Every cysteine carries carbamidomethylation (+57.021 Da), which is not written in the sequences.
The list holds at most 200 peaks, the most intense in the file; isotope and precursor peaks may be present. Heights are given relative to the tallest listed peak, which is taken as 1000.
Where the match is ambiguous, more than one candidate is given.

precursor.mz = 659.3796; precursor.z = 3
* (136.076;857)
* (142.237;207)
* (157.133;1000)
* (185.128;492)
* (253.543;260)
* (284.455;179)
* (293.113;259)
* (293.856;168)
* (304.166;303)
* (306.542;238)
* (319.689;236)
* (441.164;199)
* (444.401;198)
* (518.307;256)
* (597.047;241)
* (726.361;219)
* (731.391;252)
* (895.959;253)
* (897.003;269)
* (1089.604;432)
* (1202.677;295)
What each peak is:
157.133  a2
136.076  immonium Y
185.128  b2
1089.604  y9
1202.677  y10
293.113  EY internal
Top candidate: LAAEYLLLHLLSTVYTR
Probability: 60%
Alternatives: none close
Neutral mass: 1975.117 Da

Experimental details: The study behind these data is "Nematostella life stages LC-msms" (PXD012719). The sample was obtained from Nematostella vectensis. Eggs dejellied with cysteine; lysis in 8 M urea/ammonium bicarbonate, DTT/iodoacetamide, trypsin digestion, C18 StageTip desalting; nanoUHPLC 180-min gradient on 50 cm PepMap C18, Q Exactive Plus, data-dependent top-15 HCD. The enzyme used for digestion was trypsin. The software merged each recognised isotope cluster into one peak at charge 1.